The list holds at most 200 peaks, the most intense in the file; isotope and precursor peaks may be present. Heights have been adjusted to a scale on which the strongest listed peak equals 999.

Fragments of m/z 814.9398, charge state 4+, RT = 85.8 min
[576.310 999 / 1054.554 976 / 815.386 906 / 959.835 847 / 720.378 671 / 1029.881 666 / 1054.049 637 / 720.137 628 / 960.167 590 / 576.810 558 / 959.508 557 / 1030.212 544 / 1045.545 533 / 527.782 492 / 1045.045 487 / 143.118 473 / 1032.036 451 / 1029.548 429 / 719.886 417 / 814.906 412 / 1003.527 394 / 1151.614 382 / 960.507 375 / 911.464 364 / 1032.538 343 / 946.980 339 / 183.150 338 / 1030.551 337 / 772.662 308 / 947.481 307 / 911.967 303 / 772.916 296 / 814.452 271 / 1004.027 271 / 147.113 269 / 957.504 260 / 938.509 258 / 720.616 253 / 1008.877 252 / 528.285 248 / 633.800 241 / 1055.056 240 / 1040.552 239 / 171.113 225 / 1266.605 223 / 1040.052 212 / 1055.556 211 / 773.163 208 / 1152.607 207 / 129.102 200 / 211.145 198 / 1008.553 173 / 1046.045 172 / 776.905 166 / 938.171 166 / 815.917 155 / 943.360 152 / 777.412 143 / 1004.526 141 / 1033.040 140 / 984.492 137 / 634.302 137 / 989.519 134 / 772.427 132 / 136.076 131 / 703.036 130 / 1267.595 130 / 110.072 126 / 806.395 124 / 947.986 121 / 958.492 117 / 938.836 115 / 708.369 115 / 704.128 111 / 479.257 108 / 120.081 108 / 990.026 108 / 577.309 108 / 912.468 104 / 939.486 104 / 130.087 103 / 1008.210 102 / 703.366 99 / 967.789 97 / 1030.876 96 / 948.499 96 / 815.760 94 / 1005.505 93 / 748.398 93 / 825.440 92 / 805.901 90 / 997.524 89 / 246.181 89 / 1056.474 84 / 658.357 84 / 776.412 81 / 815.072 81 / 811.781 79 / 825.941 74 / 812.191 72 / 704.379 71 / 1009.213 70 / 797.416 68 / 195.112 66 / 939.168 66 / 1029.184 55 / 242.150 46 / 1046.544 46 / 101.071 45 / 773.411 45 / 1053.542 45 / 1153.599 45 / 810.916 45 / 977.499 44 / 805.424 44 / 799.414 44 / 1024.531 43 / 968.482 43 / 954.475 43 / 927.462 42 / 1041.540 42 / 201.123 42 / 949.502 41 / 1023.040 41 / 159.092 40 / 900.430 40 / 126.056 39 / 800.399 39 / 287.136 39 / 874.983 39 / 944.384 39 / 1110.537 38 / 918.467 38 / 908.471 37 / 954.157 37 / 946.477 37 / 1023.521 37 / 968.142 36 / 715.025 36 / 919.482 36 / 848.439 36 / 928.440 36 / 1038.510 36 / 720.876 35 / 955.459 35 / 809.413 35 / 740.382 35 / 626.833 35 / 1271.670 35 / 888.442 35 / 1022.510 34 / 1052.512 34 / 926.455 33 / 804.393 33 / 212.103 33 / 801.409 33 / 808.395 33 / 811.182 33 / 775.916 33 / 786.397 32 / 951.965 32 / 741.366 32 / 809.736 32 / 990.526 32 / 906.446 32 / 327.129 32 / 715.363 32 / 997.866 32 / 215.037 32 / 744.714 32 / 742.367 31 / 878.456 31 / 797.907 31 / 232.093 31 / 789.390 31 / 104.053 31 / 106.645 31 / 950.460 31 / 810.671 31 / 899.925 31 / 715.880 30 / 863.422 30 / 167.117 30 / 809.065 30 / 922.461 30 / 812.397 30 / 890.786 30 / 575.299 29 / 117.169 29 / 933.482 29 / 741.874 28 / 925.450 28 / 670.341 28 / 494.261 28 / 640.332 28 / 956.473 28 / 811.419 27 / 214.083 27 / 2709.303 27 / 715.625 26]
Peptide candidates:
1. GLTNQRAQDILARDGPNALTPPPTTPEWVK - fairly high
Modifications: none
Precursor error: +9.2 ppm
Intensity explained: 33%
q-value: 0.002
Protein match: Sodium/potassium-transporting ATPase subunit alpha-2 (Atp1a2, Q6PIE5)
Location: 60-89
Observed mass: 3255.730 Da
Order not shown by the fragments: G1-L2, T3-D9, I10-D14, N17-L19, P23-T25, P26-W28
Peak assignments:
mz,ion
101.071,imm Q
129.102,y1-H2O
130.087,y1-NH3
143.118,a2
147.113,y1
159.092,imm W
171.113,b2
246.181,y2
479.257,y8^2
494.261,internal PPPTT
527.782,y9^2
528.285,y9^2+i
576.310,y10^2
576.810,y10^2+i
577.309,y10^2+2i
626.833,y11^2
658.357,y5
775.916,y14^2
776.905,b14^2
777.412,b14^2+i
805.424,b15^2
810.671,parent-NH3^4
810.916,parent-NH3^4+i
939.486,y8-H2O
957.504,y8
984.492,b9
1029.548,y28^3
1029.881,y28^3+i
1030.212,y28^3+2i
1030.551,y28^3+3i
1045.045,b20-NH3^2
1045.545,b20-NH3^2+i
1046.045,b20-NH3^2+2i
1046.544,b20-NH3^2+3i
1054.554,y9
1055.556,y9+i
1151.614,y10
1152.607,y10+i

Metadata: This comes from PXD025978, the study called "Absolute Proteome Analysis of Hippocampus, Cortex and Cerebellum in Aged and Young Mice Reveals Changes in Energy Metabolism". Taxon: Mus musculus. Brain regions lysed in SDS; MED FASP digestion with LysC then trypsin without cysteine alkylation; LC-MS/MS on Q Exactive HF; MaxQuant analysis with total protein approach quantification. Digestion: trypsin. Peptides were fragmented with HCD and the spectra were recorded on Q Exactive HF.